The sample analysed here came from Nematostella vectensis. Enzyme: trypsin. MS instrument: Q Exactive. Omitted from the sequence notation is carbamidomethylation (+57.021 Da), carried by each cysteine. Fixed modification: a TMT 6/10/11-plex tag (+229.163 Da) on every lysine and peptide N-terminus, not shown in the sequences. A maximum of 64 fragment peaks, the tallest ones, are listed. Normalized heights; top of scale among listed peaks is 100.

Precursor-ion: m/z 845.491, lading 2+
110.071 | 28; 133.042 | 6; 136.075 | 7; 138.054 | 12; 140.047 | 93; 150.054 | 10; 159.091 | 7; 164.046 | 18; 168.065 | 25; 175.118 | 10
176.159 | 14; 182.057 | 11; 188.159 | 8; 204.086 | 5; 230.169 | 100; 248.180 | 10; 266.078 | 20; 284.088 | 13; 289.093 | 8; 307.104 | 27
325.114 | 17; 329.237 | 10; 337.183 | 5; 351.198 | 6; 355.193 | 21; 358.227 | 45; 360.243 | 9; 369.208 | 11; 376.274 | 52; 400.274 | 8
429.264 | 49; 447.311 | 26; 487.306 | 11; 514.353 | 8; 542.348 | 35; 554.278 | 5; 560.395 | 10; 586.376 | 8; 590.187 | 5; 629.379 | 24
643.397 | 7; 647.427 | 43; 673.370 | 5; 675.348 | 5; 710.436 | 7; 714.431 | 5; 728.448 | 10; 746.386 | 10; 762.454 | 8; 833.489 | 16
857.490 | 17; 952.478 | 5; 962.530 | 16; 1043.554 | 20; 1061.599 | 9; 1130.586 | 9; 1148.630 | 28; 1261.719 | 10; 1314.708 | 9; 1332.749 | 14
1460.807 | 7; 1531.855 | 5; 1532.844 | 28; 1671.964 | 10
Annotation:
376.274,y(1)
447.311,y(2)
560.395,y(3)
647.427,y(4)
762.454,y(5)
833.489,y(6)
962.530,y(7)
1061.599,y(8)
1148.630,y(9)
1261.719,y(10)
1332.749,y(11)
358.227,b(1)
429.264,b(2)
542.348,b(3)
629.379,b(4)
728.448,b(5)
857.490,b(6)
1043.554,b(8)
1130.586,b(9)
1314.708,b(11)
710.436,b(5)-H2O
514.353,a(3)
230.169,intact tag
Sequence: QAISVEADSLAK
Confidence in the match: 99%
Calculated mass: 1688.9714 Da
Intensity explained: 51%
Protein's organism: Nematostella vectensis
Termini: one end was not made by the enzyme